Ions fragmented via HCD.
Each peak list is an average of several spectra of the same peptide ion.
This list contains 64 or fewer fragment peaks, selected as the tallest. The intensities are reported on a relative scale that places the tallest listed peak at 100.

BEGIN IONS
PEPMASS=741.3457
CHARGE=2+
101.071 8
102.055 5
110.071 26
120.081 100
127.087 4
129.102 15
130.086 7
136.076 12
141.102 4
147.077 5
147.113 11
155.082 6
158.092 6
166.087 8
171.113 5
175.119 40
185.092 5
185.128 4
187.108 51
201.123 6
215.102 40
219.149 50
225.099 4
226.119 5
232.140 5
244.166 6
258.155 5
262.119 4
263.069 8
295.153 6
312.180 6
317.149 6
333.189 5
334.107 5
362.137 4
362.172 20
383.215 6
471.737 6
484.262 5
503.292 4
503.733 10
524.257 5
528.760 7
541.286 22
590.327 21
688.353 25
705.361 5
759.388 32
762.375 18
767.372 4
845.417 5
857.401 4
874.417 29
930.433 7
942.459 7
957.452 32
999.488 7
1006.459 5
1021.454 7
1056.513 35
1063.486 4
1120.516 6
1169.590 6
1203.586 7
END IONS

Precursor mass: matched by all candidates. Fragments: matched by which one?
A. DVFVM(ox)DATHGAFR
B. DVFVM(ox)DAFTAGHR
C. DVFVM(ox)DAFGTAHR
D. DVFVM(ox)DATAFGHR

C, DVFVM(ox)DAFGTAHR.

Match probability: 0.99
Explained peaks: Imm-H 110.071, Imm-F 120.081, y1-17 158.092, y1 175.119, a2 187.108, b2 215.102, int. M(ox)D 263.069, y2-17 295.153, y2 312.180, int. M(ox)DA 334.107, int. VM(ox)D 362.137, b3 362.172, y3 383.215, y4 484.262, y5-17 524.257, y5 541.286, y6 688.353, y7 759.388, y8 874.417, y9-64 957.452, y9 1021.454, y10-64 1056.513, y10 1120.516, y11-64 1203.586